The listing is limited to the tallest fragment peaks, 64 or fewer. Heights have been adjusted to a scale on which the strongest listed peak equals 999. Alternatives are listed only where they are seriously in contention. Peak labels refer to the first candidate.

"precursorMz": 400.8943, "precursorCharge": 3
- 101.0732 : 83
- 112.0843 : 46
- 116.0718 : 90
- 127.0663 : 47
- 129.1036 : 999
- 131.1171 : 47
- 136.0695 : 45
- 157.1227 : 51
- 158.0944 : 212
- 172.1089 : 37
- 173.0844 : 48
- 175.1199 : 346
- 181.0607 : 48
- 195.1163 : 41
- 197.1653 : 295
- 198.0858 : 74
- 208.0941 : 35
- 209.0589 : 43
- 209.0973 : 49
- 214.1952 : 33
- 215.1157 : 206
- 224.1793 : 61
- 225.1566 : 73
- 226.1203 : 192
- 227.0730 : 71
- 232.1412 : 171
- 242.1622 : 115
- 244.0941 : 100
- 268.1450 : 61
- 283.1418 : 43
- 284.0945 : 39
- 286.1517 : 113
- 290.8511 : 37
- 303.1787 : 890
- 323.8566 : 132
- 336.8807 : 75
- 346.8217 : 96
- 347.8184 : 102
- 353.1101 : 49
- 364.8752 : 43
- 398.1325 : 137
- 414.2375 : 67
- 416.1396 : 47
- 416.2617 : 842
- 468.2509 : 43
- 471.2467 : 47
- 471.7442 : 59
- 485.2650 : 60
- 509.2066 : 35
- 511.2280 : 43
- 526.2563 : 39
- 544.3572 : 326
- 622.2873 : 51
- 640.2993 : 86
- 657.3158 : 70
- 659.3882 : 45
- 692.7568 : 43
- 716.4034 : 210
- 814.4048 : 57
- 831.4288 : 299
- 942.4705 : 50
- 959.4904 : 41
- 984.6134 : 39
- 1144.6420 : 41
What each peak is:
- y_1-NH3+, 158.0944
- y_1+, 175.1199
- a_2+, 214.1952
- y_2-NH3+, 215.1157
- b_2-H2O+, 224.1793
- b_2-NH3+, 225.1566
- y_2+, 232.1412
- internal QD, 244.0941
- y_3-NH3+, 286.1517
- y_3+, 303.1787
- internal GDKL, 414.2375
- internal QDGD, 416.1396
- y_4+, 416.2617
- b_4-NH3+, 468.2509
- y_9-H2O++, 471.2467
- y_9-NH3++, 471.7442
- b_4+, 485.2650
- y_5+, 544.3572
- b_6-NH3+, 640.2993
- b_6+, 657.3158
- y_6+, 659.3882
- y_7+, 716.4034
- y_8-NH3+, 814.4048
- y_8+, 831.4288
- y_9-NH3+, 942.4705
- y_9+, 959.4904
Assignment: KIQDGDKLAGR [very strong, 99%]
Formula: C50H89N17O17
Explained intensity: 56%
Cleavages seen: 9 of 10
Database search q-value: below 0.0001
Precursor neutral mass: 1199.661 Da

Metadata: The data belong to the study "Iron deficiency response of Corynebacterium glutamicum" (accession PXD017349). The biological source of the sample is Corynebacterium glutamicum ATCC 13032. Experimental condition: strain: ATCC 13032; genotype: wild type; material: cells; medium: glucose minimal medium; time: late exponential phase; treatment: regular iron; dose: 36 µM iron. Digested with trypsin. Spectrometer: TripleTOF 6600.